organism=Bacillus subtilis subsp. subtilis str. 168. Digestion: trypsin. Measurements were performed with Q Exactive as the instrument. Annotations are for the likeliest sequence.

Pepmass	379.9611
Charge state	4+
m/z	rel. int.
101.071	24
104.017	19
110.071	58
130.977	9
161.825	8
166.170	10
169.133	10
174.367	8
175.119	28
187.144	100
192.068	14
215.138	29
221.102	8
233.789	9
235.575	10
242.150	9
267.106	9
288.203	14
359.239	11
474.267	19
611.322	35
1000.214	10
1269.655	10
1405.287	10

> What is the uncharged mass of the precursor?
Result 1515.815 Da; calc: (m/z − 1.00728) × 4.

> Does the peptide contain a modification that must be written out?
No, nothing to report.

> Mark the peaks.
175.12 (y1 +R), 288.20 (y2 +L), 359.24 (y3 +A), 474.27 (y4 +D), 611.32 (y5 +H), 215.14 (b2 +TL), 187.14 (a2), 242.15 (internal-LQ), 267.11 (internal-EH), 101.07 (imm. Q), 110.07 (imm. H)

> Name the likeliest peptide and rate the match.
* TLQALIEHHDALR 99%

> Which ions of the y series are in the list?
y1, y2, y3, y4 and y5.

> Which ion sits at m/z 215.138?
The ion b2 gives the peak at m/z 215.138; it corresponds to the first 2 residues (TL), charge 1+.

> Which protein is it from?
Surfactin synthase subunit 1 (srfAA, P27206), residues 3165 to 3177 (not unique: other genes encoding it, 1).